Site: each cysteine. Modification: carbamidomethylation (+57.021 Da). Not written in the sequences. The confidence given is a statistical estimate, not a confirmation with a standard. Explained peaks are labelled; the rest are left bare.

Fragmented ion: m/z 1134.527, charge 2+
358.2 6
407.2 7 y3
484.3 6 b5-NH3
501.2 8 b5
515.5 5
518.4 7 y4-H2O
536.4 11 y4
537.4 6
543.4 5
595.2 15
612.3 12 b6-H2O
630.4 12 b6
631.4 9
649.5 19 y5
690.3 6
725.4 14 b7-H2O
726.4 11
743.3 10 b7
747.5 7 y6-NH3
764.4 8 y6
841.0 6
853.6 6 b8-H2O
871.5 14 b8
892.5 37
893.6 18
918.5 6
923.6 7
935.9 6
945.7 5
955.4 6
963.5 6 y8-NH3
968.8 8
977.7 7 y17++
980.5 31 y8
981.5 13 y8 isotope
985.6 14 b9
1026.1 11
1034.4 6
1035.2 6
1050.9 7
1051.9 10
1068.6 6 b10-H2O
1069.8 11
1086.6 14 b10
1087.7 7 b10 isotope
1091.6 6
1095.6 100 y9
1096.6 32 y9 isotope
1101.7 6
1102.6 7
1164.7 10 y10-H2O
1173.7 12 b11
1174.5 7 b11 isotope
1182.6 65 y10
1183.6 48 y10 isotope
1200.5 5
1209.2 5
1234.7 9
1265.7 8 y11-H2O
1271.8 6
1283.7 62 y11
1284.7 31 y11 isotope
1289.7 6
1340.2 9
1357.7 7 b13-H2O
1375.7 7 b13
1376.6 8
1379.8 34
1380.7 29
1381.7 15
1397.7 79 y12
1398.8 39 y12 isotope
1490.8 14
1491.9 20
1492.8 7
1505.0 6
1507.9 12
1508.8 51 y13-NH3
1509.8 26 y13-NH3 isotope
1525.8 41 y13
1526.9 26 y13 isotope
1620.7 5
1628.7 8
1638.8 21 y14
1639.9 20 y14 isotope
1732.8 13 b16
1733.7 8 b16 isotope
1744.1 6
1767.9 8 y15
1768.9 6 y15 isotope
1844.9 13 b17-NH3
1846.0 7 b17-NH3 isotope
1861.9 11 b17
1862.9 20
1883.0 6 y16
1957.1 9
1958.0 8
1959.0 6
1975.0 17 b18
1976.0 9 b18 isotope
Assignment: SINADEIQNTSN[Deamidated]SEDLEIFK
Conf.: 95%
Chemical formula: C95H150N24O40
Matched intensity: 68%
Cleavages seen: 16 of 19
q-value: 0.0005
From protein: ABC transporter ATP binding protein (mhp611, Q5ZZU6)
Residues: 902-921
Order not fixed by the main ion series: S1-N3, F19-K20

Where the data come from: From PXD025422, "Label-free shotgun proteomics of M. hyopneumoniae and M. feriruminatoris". The study covers Mesomycoplasma hyopneumoniae 232 and Mycoplasma feriruminatoris. Sample conditions: strain: 232; material: cells; medium: Hayflick medium without glucose with 0.5% sodium pyruvate; time: 48 h growth. The peptides come from proteins digested with trypsin. MS instrument: LTQ Orbitrap Velos | fragmentation: CID. Fragment m/z values are accurate only to about 0.5.